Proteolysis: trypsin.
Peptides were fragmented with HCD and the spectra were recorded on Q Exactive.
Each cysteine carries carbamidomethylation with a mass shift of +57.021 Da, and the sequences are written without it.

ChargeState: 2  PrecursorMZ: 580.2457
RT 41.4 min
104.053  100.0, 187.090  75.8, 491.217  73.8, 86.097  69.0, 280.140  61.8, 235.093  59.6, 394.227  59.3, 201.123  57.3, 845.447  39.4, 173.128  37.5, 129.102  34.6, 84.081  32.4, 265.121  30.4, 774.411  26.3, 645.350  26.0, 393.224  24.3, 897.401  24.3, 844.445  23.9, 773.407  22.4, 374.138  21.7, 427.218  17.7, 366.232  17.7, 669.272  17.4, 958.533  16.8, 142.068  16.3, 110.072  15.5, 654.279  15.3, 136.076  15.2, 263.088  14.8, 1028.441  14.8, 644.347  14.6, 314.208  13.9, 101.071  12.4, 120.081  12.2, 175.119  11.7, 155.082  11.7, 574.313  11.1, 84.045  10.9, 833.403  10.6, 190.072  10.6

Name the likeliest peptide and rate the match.
MMDKYPEM[+15.9949]V
Match probability: 0.98

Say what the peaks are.
265.121 y2
491.217 y4
654.279 y5
897.401 y7
1028.441 y8
263.088 b2
669.272 b5
201.123 y2-CH4SO
427.218 y4-CH4SO
833.403 y7-CH4SO
235.093 a2
374.138 internal PEM[+15.9949]
84.045 imm E-H2O
84.081 imm K-NH3
104.053 imm M
136.076 imm Y

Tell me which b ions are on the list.
b2 and b5.

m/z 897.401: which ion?
That's y7 at m/z 897.401, in other words the last 7 residues (DKYPEMV), charge 1+.

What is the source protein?
Mast cell carboxypeptidase A (CPA3, P15088), residues 132 to 140.

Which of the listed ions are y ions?
y2, y4, y5, y7 and y8.